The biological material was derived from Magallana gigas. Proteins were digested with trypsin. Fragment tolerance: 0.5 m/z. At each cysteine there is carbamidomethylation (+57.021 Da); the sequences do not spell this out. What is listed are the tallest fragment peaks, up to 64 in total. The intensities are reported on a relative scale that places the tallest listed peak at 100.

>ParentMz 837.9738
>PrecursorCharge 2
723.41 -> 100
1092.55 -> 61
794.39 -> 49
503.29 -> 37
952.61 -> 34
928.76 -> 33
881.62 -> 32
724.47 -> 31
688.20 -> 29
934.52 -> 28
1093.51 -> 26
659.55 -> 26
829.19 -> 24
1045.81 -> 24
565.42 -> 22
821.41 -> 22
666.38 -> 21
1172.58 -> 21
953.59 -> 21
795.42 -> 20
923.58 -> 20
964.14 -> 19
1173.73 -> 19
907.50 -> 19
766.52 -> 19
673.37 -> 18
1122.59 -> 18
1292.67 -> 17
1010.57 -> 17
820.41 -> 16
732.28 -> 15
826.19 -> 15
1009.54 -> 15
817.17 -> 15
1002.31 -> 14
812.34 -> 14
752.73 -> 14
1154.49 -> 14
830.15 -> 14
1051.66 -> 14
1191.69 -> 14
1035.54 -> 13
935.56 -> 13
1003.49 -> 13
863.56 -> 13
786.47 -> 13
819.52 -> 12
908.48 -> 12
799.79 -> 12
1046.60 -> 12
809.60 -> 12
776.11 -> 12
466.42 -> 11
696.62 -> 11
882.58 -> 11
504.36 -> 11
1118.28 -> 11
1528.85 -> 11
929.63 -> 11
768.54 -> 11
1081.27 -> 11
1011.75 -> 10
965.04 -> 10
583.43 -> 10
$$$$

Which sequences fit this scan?
AVLVTVGQLAGYDQIK
Estimated probability: 99%
Next best: nothing close

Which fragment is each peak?
503.29 -> y4 | 504.36 -> y4 isotope | 565.42 -> b6-H2O | 583.43 -> b6 | 666.38 -> y5 | 696.62 -> y13++ | 723.41 -> y6 | 724.47 -> y6 isotope | 768.54 -> b8 | 794.39 -> y7 | 795.42 -> y7 isotope | 829.19 -> precursor-H2O++ | 863.56 -> b9-H2O | 881.62 -> b9 | 882.58 -> b9 isotope | 907.50 -> y8 | 908.48 -> y8 isotope | 934.52 -> b10-H2O | 952.61 -> b10 | 953.59 -> b10 isotope | 1009.54 -> b11 | 1035.54 -> y9 | 1092.55 -> y10 | 1093.51 -> y10 isotope | 1172.58 -> b12 | 1173.73 -> b12 isotope | 1191.69 -> y11 | 1292.67 -> y12 | 1528.85 -> b15

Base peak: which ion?
The peak at m/z 723.41 belongs to y6, i.e. the last 6 residues (GYDQIK), charge 1+.

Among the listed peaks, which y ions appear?
y4, y5, y6, y7, y8, y9, y10, y11, y12 and y13.

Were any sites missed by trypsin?
Missed sites: 0.

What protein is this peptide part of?
Mitochondrial dicarboxylate carrier (CGI_10008284, K1R222), residues 171 to 186; it is shared, with other genes numbering 3.